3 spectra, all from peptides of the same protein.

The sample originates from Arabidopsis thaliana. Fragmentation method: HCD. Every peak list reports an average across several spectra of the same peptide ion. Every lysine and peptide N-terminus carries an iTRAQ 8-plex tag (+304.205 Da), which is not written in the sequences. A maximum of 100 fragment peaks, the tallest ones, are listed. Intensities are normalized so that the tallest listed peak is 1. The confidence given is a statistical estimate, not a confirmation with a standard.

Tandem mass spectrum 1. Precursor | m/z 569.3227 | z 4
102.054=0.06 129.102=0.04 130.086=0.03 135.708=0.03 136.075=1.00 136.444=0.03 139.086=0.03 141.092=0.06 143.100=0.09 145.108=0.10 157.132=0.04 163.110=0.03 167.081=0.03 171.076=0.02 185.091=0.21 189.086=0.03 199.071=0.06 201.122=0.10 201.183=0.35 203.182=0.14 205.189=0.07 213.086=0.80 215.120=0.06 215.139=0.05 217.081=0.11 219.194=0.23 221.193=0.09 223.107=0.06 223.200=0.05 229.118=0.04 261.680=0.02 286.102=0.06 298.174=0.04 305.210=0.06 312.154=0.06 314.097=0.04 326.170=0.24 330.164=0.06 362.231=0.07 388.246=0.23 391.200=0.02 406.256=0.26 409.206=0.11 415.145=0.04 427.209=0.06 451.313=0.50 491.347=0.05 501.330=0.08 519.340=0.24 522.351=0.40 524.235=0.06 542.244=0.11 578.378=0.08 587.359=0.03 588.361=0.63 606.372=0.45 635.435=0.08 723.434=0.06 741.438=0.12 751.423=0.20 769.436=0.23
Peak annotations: 136.075 is imm. Y, 213.086 is PD internal, 588.361 is b3-H2O, 451.313 is y1, 606.372 is b3, 522.351 is y2, 406.256 is b1, 326.170 is LPD internal, 519.340 is b2, 769.436 is b4, 185.091 is PD-CO internal, 751.423 is b4-H2O, 741.438 is a4, 217.081 is TD internal, 542.244 is PDLTD internal, 201.122 is LS internal, 635.435 is y3, 501.330 is b2-H2O, 578.378 is a3, 305.210 is cleaved tag, 102.054 is imm. E, 312.154 is DLT-H2O internal, 427.209 is PDLT internal, 199.071 is TD-H2O internal, 330.164 is DLT internal, 491.347 is a2, 215.139 is LT internal, 229.118 is DL internal, 189.086 is TD-CO internal, 261.680 is y2²⁺
ID: TLSYLPDLTDSELAK
Probability correct: 99%

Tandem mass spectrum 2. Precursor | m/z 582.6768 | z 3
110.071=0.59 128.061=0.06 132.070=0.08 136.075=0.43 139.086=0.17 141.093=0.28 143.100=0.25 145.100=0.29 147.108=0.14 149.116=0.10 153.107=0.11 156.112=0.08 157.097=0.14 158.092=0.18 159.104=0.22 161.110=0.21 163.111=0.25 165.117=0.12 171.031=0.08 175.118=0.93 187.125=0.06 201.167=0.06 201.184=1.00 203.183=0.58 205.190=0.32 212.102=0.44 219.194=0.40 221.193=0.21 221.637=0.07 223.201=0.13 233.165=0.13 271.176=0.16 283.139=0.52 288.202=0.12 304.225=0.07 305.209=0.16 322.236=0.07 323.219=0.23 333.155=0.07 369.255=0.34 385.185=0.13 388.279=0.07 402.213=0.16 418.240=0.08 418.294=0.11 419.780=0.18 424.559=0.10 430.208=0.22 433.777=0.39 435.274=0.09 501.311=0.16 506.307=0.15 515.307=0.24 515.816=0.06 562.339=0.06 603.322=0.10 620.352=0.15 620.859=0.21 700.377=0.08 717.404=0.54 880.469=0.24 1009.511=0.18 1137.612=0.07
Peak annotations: 175.118 is y1, 717.404 is y6, 283.139 is PNA internal, 136.075 is imm. Y, 433.777 is b2²⁺, 369.255 is b1²⁺, 880.469 is y7, 515.307 is b3²⁺, 430.208 is PNAF internal, 620.859 is b5²⁺, 158.092 is y1-NH3, 1009.511 is y8, 271.176 is y2-NH3, 305.209 is cleaved tag, 620.352 is y5, 506.307 is y4, 288.202 is y2, 603.322 is y5-NH3, 435.274 is y3, 700.377 is y6-NH3, 418.240 is y3-NH3, 333.155 is NAF internal, 515.816 is b3²⁺+i
ID: KEYPNAFIR
Probability correct: 99%

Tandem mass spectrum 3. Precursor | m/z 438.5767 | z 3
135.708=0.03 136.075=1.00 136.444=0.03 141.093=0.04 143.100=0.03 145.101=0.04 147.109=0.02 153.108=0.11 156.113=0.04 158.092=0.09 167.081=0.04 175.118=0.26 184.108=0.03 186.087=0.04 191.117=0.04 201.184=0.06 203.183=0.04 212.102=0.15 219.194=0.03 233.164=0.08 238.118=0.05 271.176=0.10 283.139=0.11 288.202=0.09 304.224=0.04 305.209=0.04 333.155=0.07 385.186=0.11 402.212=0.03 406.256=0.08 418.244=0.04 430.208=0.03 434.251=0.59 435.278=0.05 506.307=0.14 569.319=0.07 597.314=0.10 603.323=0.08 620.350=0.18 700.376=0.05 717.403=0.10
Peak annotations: 136.075 is imm. Y, 434.251 is b1, 175.118 is y1, 620.350 is y5, 212.102 is PN internal, 506.307 is y4, 283.139 is PNA internal, 717.403 is y6, 271.176 is y2-NH3, 597.314 is b2, 158.092 is y1-NH3, 288.202 is y2, 603.323 is y5-NH3, 406.256 is a1, 569.319 is a2, 333.155 is NAF internal, 700.376 is y6-NH3, 305.209 is cleaved tag, 186.087 is NA internal, 418.244 is y3-NH3, 430.208 is PNAF internal, 184.108 is PN-CO internal
ID: EYPNAFIR
Probability correct: 99%

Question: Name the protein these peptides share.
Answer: Ribulose bisphosphate carboxylase small subunit 1A, chloroplastic (RBCS-1A, P10795).

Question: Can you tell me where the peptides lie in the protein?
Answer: TLSYLPDLTDSELAK (69-83), KEYPNAFIR (147-155), EYPNAFIR (148-155).

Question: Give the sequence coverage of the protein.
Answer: 13% of the protein: 24 of 180 residues.